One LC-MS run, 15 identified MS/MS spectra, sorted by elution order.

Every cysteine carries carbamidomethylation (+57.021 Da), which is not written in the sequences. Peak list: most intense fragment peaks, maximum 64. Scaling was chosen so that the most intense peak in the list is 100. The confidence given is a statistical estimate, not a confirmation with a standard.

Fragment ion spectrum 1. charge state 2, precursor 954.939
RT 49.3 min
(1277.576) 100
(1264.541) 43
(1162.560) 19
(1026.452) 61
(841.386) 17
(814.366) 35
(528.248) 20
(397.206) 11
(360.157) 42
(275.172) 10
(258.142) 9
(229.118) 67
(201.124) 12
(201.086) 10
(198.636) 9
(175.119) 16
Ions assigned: [(275.172, "y2"), (814.366, "y7"), (1026.452, "y9"), (1264.541, "y11"), (229.118, "b2"), (360.157, "b3"), (258.142, "y2-NH3"), (528.248, "b5-H2O"), (201.124, "a2"), (201.086, "int AE")]
Rank 1: VEMVSVTHPDHSDAEQK (confidence 90%)
Elemental formula: C79H125N23O30S | Calculated monoisotopic mass: 1907.8683 Da | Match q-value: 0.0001 | Organism: Ruegeria pomeroyi

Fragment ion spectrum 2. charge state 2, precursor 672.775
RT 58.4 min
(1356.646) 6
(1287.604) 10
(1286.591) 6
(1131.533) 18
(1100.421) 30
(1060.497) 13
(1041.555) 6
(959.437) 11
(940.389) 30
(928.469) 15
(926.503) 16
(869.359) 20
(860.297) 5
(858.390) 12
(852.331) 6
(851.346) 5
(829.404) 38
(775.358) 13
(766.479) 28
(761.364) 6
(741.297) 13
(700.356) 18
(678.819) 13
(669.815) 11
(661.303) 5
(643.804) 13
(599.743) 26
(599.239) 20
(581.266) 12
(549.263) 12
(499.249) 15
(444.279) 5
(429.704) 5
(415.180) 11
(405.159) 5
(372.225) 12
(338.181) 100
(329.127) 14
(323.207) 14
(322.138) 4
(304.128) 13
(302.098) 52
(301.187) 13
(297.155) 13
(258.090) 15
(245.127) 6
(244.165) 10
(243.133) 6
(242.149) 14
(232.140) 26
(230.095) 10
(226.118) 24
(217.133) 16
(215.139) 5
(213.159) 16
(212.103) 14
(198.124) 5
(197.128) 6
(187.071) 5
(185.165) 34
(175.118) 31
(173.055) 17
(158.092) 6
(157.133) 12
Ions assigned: [(175.118, "y1"), (338.181, "y2"), (581.266, "y5"), (741.297, "y6"), (869.359, "y7"), (940.389, "y8"), (1100.421, "y9"), (599.239, "y10++"), (245.127, "b2"), (405.159, "b3"), (158.092, "y1-NH3"), (851.346, "y7-H2O"), (852.331, "y7-NH3"), (217.133, "a2"), (329.127, "int PCA"), (599.743, "y10++ iso1")]
Rank 1: FPCAQCGADYR (confidence 99%)
Elemental formula: C56H81N17O18S2 | Calculated monoisotopic mass: 1343.5387 Da | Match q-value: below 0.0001 | Organism: Ruegeria pomeroyi
Apparently also in the isolation window: DGELVEAEQAGPK, charge 2, m/z 671.83; its peaks: b2 173.055, y2 244.165, y3 301.187, b3 302.098, y4 372.225, b4 415.180, y7 700.356, y8 829.404, y9 928.469, y10 1041.555

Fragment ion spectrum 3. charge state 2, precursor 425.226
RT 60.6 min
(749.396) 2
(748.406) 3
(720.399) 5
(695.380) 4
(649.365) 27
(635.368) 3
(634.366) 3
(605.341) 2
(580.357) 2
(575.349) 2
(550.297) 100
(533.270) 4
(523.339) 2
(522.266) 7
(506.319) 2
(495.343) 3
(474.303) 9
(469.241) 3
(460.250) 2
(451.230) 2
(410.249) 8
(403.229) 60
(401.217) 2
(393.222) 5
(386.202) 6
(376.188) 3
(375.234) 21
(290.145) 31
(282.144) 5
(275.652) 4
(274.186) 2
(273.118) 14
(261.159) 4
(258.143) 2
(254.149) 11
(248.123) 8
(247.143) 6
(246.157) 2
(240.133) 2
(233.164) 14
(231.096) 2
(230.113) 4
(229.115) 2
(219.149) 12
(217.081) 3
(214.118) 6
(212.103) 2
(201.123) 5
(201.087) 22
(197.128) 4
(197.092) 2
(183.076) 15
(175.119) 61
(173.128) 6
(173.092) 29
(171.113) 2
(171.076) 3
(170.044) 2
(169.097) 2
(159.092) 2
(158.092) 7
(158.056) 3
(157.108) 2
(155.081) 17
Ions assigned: [(175.119, "y1"), (290.145, "y2"), (403.229, "y3"), (550.297, "y4"), (275.652, "y4++"), (649.365, "y5"), (720.399, "y6"), (201.087, "b2"), (157.108, "y1-H2O"), (158.092, "y1-NH3"), (273.118, "y2-NH3"), (386.202, "y3-NH3"), (533.270, "y4-NH3"), (183.076, "b2-H2O"), (282.144, "b3-H2O"), (173.092, "a2"), (171.113, "int AV"), (219.149, "int VF-CO"), (233.164, "int FI-CO"), (247.143, "int VF"), (261.159, "int FI"), (376.188, "int FID")]
Rank 1: EAVFIDR (confidence 99%)
Elemental formula: C38H60N10O12 | Calculated monoisotopic mass: 848.4392 Da | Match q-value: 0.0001 | Organism: Ruegeria pomeroyi

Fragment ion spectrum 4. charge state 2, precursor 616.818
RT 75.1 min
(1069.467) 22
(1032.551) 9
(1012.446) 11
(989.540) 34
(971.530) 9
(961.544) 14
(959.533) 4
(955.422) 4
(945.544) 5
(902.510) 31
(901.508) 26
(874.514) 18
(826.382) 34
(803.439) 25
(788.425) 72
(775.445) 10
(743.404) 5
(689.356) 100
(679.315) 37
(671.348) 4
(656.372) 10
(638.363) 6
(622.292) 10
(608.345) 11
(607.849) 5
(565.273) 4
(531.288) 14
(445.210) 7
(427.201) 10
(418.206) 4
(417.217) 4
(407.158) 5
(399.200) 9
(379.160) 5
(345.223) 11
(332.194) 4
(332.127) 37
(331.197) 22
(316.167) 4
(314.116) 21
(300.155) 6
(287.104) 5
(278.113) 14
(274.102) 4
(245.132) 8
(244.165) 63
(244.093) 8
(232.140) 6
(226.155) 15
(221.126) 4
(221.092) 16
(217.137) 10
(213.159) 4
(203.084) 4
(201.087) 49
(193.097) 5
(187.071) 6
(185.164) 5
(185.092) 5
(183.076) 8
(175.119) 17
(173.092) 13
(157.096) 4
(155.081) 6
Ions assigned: [(175.119, "y1"), (232.140, "y2"), (345.223, "y3"), (531.288, "y5"), (689.356, "y7"), (788.425, "y8"), (901.508, "y9"), (1032.551, "y10"), (201.087, "b2"), (332.127, "b3"), (445.210, "b4"), (671.348, "y7-H2O"), (183.076, "b2-H2O"), (314.116, "b3-H2O"), (427.201, "b4-H2O"), (173.092, "a2"), (417.217, "a4"), (185.164, "int LV-CO"), (187.071, "int GE"), (203.084, "int AM"), (213.159, "int LV"), (217.137, "int ML-CO"), (245.132, "int ML"), (274.102, "int SGE"), (300.155, "int GEI"), (316.167, "int AML")]
Rank 1: EAMLVASGEIGR (confidence 99%)
Elemental formula: C51H89N15O18S | Calculated monoisotopic mass: 1231.6231 Da | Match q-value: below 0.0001 | Organism: Ruegeria pomeroyi
Apparently also in the isolation window: YGGEFGGFNER, charge 2, m/z 616.77; its peaks: b2 221.092, b3 278.113, b4 407.158, y3 418.206, y4 565.273, y5 622.292, y6 679.315, y7 826.382, y8 955.422, y9 1012.446, y10 1069.467

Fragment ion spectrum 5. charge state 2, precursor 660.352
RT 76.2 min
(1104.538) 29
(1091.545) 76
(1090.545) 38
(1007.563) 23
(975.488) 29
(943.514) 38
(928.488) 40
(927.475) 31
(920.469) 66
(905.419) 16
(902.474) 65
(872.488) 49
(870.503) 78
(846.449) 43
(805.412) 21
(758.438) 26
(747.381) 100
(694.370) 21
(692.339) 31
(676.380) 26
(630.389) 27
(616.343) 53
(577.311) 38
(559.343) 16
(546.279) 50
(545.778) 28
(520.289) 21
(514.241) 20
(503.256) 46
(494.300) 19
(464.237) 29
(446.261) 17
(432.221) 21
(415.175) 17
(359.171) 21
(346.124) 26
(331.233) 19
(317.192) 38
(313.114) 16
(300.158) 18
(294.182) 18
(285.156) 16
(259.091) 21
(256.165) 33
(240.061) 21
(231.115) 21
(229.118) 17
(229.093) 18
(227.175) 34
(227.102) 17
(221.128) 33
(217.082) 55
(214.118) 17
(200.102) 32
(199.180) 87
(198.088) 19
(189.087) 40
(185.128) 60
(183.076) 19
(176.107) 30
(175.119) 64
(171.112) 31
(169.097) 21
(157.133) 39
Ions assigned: [(331.233, "y3"), (446.261, "y4"), (559.343, "y5"), (630.389, "y6"), (758.438, "y8"), (872.488, "y9"), (943.514, "y10"), (231.115, "b2-H2O"), (359.171, "b3-H2O"), (221.128, "a2")]
Rank 1: FTQANGAALDALK (confidence 90%)
Elemental formula: C58H94N16O19 | Calculated monoisotopic mass: 1318.6881 Da | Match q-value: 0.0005 | Organism: Ruegeria pomeroyi
Apparently also in the isolation window: SEEEVMLADAAR, charge 2, m/z 660.81; its peaks: y1 175.119, b2 217.082, y3 317.192, b3 346.124, y4 432.221, y5 503.256, y6 616.343, y7 747.381, y8 846.449, y9 975.488, y10 1104.538

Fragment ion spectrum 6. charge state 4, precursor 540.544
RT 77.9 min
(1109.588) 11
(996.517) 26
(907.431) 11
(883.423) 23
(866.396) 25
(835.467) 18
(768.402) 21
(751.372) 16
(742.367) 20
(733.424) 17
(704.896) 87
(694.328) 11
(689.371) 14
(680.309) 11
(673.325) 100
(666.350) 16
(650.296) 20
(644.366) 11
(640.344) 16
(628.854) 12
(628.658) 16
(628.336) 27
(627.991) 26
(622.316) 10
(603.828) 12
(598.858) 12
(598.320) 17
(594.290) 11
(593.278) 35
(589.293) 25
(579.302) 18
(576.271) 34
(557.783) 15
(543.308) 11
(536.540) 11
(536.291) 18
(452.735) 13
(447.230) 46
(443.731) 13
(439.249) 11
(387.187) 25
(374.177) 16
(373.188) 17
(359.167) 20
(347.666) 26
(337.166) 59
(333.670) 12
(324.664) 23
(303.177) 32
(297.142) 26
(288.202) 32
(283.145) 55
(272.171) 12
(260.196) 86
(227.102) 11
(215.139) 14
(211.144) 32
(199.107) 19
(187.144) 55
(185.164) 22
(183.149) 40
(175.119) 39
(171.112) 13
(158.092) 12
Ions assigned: [(260.196, "y2"), (543.308, "y5"), (733.424, "y13++"), (359.167, "b3"), (593.278, "b5"), (297.142, "b5++"), (694.328, "b6"), (347.666, "b6++"), (452.735, "b8++"), (387.187, "b7-H2O++"), (443.731, "b8-H2O++"), (557.783, "b10-H2O++"), (536.291, "prec-NH3++++"), (536.540, "prec-NH3++++ iso1")]
Rank 1: SDRPHTPLLDQVTRPADLK (confidence 90%)
Elemental formula: C93H155N29O30 | Calculated monoisotopic mass: 2158.1495 Da | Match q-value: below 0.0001 | Organism: Ruegeria pomeroyi
Apparently also in the isolation window: VAVEQALAYPEGSAGR, charge 3, m/z 539.95; its peaks: b2 171.112, y1 175.119, y3 303.177, y5 447.230, y6 576.271, b6 598.320, y7 673.325, y9 907.431

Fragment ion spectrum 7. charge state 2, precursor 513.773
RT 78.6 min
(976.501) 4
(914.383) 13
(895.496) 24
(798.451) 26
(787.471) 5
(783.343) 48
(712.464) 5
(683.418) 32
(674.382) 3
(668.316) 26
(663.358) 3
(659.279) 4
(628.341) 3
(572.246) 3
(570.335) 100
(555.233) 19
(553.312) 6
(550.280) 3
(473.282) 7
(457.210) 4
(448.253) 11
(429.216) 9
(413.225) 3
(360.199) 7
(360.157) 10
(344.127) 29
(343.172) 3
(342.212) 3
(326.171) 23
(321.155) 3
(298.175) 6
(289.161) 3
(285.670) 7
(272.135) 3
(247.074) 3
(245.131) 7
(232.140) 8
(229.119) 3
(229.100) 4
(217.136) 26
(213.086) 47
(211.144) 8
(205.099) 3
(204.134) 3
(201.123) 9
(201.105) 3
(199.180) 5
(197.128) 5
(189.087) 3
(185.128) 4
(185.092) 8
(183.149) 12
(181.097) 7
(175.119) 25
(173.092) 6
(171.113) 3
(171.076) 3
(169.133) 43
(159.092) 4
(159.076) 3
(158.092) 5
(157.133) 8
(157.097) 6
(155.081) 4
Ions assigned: [(175.119, "y1"), (289.161, "y2"), (360.199, "y3"), (473.282, "y4"), (570.335, "y5"), (285.670, "y5++"), (683.418, "y6"), (342.212, "y6++"), (798.451, "y7"), (895.496, "y8"), (448.253, "y8++"), (229.100, "b2"), (344.127, "b3"), (457.210, "b4"), (158.092, "y1-NH3"), (272.135, "y2-NH3"), (343.172, "y3-NH3"), (553.312, "y5-NH3"), (201.105, "a2"), (429.216, "a4"), (157.133, "int IA-CO"), (183.149, "int LP-CO"), (185.092, "int PD-CO"), (185.128, "int IA"), (201.123, "int DL-CO"), (211.144, "int LP"), (213.086, "int PD"), (229.119, "int DL"), (326.171, "int PDL")]
Rank 1: MPDLPIANR (confidence 99%)
Elemental formula: C44H75N13O13S | Calculated monoisotopic mass: 1025.5328 Da | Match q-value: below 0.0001 | Organism: Ruegeria pomeroyi
Apparently also in the isolation window: LMDLGCYR, charge 2, m/z 514.24; its peaks: b2 245.131, b3 360.157, y4 555.233, y5 668.316, y6 783.343, y7 914.383

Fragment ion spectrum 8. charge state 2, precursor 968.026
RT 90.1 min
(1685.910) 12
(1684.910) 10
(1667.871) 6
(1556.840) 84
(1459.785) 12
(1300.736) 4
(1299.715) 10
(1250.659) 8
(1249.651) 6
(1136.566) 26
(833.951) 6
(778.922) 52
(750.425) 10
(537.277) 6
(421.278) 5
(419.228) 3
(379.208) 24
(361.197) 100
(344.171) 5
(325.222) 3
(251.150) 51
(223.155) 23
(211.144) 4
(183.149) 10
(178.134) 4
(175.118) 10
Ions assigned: [(175.118, "y1"), (537.277, "y4"), (1136.566, "y11"), (1249.651, "y12"), (1459.785, "y14"), (1556.840, "y15"), (778.922, "y15++"), (1684.910, "y16"), (251.150, "b2"), (379.208, "b3"), (1667.871, "y16-NH3"), (833.951, "y16-H2O++"), (361.197, "b3-H2O"), (223.155, "a2"), (183.149, "int PI-CO"), (211.144, "int PI"), (421.278, "int PPII"), (1250.659, "y12 iso1"), (1685.910, "y16 iso1")]
Rank 1: HLQPPIIGTGAIAEQAYR (confidence 90%)
Elemental formula: C87H139N25O25 | Calculated monoisotopic mass: 1934.0374 Da | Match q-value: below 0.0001 | Organism: Ruegeria pomeroyi

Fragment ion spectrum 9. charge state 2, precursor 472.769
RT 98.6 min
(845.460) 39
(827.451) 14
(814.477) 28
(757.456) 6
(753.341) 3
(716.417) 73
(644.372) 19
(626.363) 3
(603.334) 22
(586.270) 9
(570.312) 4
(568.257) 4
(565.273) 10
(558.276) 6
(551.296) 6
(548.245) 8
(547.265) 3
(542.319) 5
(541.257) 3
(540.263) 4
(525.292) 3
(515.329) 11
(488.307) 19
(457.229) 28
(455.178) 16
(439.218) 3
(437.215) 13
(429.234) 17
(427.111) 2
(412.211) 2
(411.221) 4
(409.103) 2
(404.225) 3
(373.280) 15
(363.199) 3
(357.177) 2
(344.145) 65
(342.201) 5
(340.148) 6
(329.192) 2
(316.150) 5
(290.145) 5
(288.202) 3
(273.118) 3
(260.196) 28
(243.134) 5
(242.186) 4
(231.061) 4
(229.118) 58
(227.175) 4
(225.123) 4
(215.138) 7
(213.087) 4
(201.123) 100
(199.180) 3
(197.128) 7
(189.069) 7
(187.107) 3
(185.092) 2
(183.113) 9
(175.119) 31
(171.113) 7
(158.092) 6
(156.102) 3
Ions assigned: [(260.196, "y2"), (373.280, "y3"), (488.307, "y4"), (603.334, "y5"), (716.417, "y6"), (845.460, "y7"), (229.118, "b2"), (342.201, "b3"), (457.229, "b4"), (242.186, "y2-H2O"), (827.451, "y7-H2O"), (439.218, "b4-H2O"), (201.123, "a2"), (429.234, "a4"), (199.180, "int LL-CO"), (215.138, "int EL-CO"), (225.123, "int EL-H2O"), (227.175, "int LL"), (231.061, "int DD"), (243.134, "int EL"), (344.145, "int LDD")]
Rank 1: VELDDLLK (confidence 99%)
Elemental formula: C42H73N9O15 | Calculated monoisotopic mass: 943.5226 Da | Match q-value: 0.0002 | Organism: Ruegeria pomeroyi

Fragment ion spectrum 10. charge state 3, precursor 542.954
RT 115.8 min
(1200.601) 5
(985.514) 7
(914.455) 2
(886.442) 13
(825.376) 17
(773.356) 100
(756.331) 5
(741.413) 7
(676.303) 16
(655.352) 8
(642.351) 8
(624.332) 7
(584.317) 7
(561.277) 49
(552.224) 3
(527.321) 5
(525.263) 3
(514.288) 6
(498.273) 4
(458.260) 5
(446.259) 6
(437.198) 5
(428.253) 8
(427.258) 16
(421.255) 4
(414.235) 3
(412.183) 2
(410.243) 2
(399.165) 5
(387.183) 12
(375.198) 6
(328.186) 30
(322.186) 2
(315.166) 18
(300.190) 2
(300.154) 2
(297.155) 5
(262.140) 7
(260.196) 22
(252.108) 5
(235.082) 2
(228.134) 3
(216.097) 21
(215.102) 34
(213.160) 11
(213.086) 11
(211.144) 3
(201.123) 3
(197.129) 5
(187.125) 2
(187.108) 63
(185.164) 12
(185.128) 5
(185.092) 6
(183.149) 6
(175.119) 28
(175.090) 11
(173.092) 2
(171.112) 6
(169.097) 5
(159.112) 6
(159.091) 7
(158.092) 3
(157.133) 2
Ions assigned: [(175.119, "y1"), (375.198, "y3"), (561.277, "y4"), (676.303, "y5"), (773.356, "y6"), (387.183, "y6++"), (886.442, "y7"), (985.514, "y8"), (1200.601, "y10"), (215.102, "b2"), (328.186, "b3"), (427.258, "b4"), (514.288, "b5"), (642.351, "b6"), (741.413, "b7"), (158.092, "y1-NH3"), (756.331, "y6-NH3"), (624.332, "b6-H2O"), (187.108, "a2"), (300.190, "a3"), (183.149, "int LP-CO"), (185.092, "int PD-CO"), (185.164, "int VL-CO"), (211.144, "int LP"), (213.086, "int PD"), (213.160, "int VL"), (216.097, "int SQ"), (228.134, "int QV"), (297.155, "int VSQ-H2O"), (315.166, "int VSQ"), (399.165, "int PDW"), (414.235, "int VSQV"), (428.253, "int LVSQ"), (159.091, "imm(W)")]
Rank 1: DVLVSQVLPDWAER (confidence 99%)
Elemental formula: C73H115N19O23 | Calculated monoisotopic mass: 1625.8413 Da | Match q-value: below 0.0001 | Organism: Ruegeria pomeroyi

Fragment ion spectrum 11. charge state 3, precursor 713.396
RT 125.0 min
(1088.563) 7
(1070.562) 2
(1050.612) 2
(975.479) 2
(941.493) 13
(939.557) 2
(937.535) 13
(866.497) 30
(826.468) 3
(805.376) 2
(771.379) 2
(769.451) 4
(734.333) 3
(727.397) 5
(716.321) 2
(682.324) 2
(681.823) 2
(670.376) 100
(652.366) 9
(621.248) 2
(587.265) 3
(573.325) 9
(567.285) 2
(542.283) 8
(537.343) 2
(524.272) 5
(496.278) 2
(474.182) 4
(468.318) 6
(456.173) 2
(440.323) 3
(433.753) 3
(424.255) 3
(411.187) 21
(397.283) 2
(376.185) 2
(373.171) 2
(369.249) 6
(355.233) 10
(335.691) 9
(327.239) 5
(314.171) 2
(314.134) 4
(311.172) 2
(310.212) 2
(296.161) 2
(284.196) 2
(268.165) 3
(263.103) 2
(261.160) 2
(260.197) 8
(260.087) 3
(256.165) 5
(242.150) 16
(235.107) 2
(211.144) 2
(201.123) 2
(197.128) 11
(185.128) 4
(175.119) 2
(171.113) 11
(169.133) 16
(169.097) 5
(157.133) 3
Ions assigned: [(260.197, "y2"), (573.325, "y5"), (670.376, "y6"), (335.691, "y6++"), (769.451, "y7"), (866.497, "y8"), (433.753, "y8++"), (937.535, "y9"), (1050.612, "y10"), (171.113, "b2"), (242.150, "b3"), (355.233, "b4"), (468.318, "b5"), (727.397, "b8"), (826.468, "b9"), (941.493, "b10"), (1088.563, "b11"), (652.366, "y6-H2O"), (537.343, "b6-H2O"), (327.239, "a4"), (440.323, "a5"), (157.133, "int AL-CO"), (169.097, "int AP"), (169.133, "int PV-CO"), (185.128, "int AL"), (197.128, "int PV"), (201.123, "int LS"), (235.107, "int DF-CO"), (256.165, "int AAL"), (260.087, "int SGD"), (261.160, "int FI"), (263.103, "int DF"), (268.165, "int APV"), (296.161, "int PPT"), (314.134, "int PTD"), (369.249, "int AALL"), (373.171, "int LSGD"), (376.185, "int DFI"), (411.187, "int PPTD"), (524.272, "int PPTDL")]
Rank 1: VAALLSGDVDFIAPVPPTDLK (confidence 99%)
Elemental formula: C99H160N22O30 | Calculated monoisotopic mass: 2137.1671 Da | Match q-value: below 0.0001 | Organism: Ruegeria pomeroyi

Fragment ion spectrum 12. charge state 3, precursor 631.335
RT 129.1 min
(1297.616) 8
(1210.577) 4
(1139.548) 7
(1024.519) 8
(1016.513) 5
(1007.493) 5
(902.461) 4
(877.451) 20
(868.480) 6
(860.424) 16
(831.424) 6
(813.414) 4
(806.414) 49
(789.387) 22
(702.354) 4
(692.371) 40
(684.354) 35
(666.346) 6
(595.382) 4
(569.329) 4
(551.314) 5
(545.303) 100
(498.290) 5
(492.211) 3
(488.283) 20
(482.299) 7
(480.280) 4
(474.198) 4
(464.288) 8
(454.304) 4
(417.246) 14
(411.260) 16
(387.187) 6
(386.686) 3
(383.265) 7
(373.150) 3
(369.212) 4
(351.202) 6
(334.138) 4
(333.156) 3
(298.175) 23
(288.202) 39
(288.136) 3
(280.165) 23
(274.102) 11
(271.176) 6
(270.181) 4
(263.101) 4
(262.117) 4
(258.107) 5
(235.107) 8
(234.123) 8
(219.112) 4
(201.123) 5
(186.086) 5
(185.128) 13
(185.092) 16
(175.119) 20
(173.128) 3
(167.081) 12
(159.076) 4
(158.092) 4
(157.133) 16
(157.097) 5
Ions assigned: [(175.119, "y1"), (288.202, "y2"), (417.246, "y3"), (488.283, "y4"), (545.303, "y5"), (692.371, "y6"), (806.414, "y7"), (877.451, "y8"), (1024.519, "y9"), (1139.548, "y10"), (1210.577, "y11"), (1297.616, "y12"), (185.128, "b2"), (369.212, "b4"), (482.299, "b5"), (595.382, "b6"), (868.480, "b9"), (158.092, "y1-NH3"), (271.176, "y2-NH3"), (789.387, "y7-NH3"), (860.424, "y8-NH3"), (1007.493, "y9-NH3"), (351.202, "b4-H2O"), (464.288, "b5-H2O"), (157.133, "a2"), (454.304, "a5"), (157.097, "int PS-CO"), (159.076, "int SA"), (167.081, "int PS-H2O"), (173.128, "int SI-CO"), (185.092, "int PS"), (186.086, "int AN"), (201.123, "int SI"), (219.112, "int FA"), (234.123, "int NF-CO"), (235.107, "int DF-CO"), (258.107, "int GAE"), (262.117, "int NF"), (263.101, "int DF"), (274.102, "int SAD"), (280.165, "int PSI-H2O"), (298.175, "int PSI"), (333.156, "int FAN"), (334.138, "int ADF"), (387.187, "int LSAD"), (411.260, "int PSIL"), (498.290, "int PSILS"), (569.329, "int PSILSA")]
Rank 1: IAPSILSADFANFGAEIR (confidence 99%)
Elemental formula: C86H134N22O26 | Calculated monoisotopic mass: 1890.9840 Da | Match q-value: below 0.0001 | Organism: Ruegeria pomeroyi

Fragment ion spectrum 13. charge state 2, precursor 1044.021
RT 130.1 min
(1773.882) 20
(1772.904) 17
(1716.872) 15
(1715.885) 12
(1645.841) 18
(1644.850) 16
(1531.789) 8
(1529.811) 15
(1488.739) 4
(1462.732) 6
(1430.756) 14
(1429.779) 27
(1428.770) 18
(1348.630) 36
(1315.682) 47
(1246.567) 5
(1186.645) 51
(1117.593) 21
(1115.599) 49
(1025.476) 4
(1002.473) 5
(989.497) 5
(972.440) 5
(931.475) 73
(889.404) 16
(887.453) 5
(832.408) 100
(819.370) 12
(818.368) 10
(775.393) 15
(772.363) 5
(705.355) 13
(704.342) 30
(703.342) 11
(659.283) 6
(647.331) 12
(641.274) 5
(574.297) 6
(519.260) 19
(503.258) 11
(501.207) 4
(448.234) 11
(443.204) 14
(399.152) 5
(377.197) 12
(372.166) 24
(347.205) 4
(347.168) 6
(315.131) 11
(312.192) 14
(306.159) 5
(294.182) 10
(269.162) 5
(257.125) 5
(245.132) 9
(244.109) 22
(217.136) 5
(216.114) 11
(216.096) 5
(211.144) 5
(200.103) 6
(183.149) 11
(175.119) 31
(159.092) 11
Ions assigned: [(175.119, "y1"), (306.159, "y2"), (377.197, "y3"), (448.234, "y4"), (647.331, "y7"), (704.342, "y8"), (775.393, "y9"), (832.408, "y10"), (931.475, "y11"), (1115.599, "y13"), (1186.645, "y14"), (1315.682, "y15"), (1428.770, "y16"), (1529.811, "y17"), (1644.850, "y18"), (1715.885, "y19"), (244.109, "b2"), (372.166, "b3"), (443.204, "b4"), (659.283, "b6"), (772.363, "b7"), (972.440, "b9"), (641.274, "b6-H2O"), (1025.476, "b10-H2O"), (216.114, "a2"), (200.103, "int QA"), (257.125, "int AGGA"), (315.131, "int QAD"), (501.207, "int WQAD"), (159.092, "imm(W)"), (1429.779, "y16 iso1"), (1645.841, "y18 iso1")]
Rank 1: GWQADTLEAAIVGAGGAAAAMR (confidence 99%)
Elemental formula: C89H143N27O29S | Calculated monoisotopic mass: 2086.0266 Da | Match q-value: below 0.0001 | Organism: Ruegeria pomeroyi
Apparently also in the isolation window: MLLADMDSTMIQQECIDELADEAGVGDR, charge 3, m/z 1042.80; its peaks: b2 245.132, y3 347.168, y5 503.258, y6 574.297, y7 703.342, y8 818.368, y9 889.404

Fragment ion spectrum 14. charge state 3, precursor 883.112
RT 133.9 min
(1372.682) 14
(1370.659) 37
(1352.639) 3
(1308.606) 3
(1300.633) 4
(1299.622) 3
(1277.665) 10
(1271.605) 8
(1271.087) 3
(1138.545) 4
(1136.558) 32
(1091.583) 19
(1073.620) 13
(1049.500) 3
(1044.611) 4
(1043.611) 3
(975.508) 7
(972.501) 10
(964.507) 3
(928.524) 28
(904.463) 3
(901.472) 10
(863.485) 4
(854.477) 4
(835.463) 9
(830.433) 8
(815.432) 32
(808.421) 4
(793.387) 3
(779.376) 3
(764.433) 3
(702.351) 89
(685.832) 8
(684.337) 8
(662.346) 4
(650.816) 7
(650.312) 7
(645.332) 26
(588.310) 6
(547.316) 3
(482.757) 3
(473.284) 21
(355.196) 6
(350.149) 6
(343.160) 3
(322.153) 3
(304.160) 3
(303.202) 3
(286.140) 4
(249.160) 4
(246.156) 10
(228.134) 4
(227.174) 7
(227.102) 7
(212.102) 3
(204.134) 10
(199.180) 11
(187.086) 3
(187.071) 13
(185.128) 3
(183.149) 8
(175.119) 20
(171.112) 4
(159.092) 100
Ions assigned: [(175.119, "y1"), (246.156, "y2"), (473.284, "y4"), (588.310, "y5"), (645.332, "y6"), (702.351, "y7"), (815.432, "y8"), (928.524, "y9"), (1091.583, "y10"), (1277.665, "y11"), (355.196, "b4"), (764.433, "b9"), (835.463, "b10"), (964.507, "b11"), (1136.558, "b13"), (1299.622, "b14"), (1370.659, "b15"), (684.337, "y7-H2O"), (1138.545, "y22-NH3++"), (1352.639, "b15-H2O"), (171.112, "int LG"), (185.128, "int LA"), (187.071, "int EG"), (199.180, "int LL-CO"), (227.174, "int LL"), (228.134, "int NL"), (322.153, "int WY-CO"), (343.160, "int DNL"), (350.149, "int WY"), (159.092, "imm(W)"), (1300.633, "b14 iso1")]
Rank 1: VPGTPLAGAAEGDYAWYLLGGDNLAR (confidence 99%)
Elemental formula: C120H179N31O37 | Calculated monoisotopic mass: 2646.3078 Da | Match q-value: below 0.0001 | Organism: Ruegeria pomeroyi

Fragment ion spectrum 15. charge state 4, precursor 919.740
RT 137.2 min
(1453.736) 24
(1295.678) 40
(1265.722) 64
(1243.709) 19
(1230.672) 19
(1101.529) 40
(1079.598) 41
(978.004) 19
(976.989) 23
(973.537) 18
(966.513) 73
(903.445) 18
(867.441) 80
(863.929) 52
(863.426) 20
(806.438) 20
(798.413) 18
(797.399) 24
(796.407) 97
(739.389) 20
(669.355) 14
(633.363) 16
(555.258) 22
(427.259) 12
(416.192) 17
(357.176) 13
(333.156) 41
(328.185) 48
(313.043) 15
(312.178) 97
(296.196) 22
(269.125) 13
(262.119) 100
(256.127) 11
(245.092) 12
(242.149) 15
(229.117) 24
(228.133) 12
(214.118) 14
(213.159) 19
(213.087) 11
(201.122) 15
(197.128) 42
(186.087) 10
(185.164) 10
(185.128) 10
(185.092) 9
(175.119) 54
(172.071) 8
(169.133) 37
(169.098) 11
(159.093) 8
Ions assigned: [(175.119, "y1"), (312.178, "y2"), (555.258, "y4"), (739.389, "y6"), (796.407, "y7"), (867.441, "y8"), (966.513, "y9"), (1079.598, "y10"), (1295.678, "y12"), (1453.736, "y14"), (863.426, "y18++"), (976.989, "y20++"), (1230.672, "y25++"), (262.119, "b2"), (333.156, "b3"), (903.445, "b9"), (269.125, "y4-H2O++"), (797.399, "y16-H2O++"), (245.092, "b2-NH3"), (416.192, "b4-H2O"), (169.133, "int PV-CO"), (172.071, "int NG"), (185.128, "int LA"), (185.164, "int VL-CO"), (186.087, "int NA"), (197.128, "int PV"), (201.122, "int DL-CO"), (213.159, "int VL"), (228.133, "int IN"), (229.117, "int DL"), (242.149, "int LQ"), (296.196, "int PVV"), (357.176, "int LQD")]
Rank 1: FNATLGDLAQGKPVVVLINGGSASASEIVAGALQDHR (confidence 90%)
Elemental formula: C160H263N47O52 | Calculated monoisotopic mass: 3674.9380 Da | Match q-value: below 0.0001 | Organism: Ruegeria pomeroyi

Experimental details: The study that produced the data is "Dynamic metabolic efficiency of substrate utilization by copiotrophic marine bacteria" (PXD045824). Species listed for the study: Alteromonas macleodii and Ruegeria pomeroyi DSS-3. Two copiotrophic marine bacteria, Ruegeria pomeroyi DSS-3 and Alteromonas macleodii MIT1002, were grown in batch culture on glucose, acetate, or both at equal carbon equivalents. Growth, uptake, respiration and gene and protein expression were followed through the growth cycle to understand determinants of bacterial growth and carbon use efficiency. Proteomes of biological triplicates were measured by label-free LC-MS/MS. Sample details: strain: DSS-3; material: cells; medium: acetate. Protein digestion was performed with trypsin. Data were collected on Orbitrap Fusion.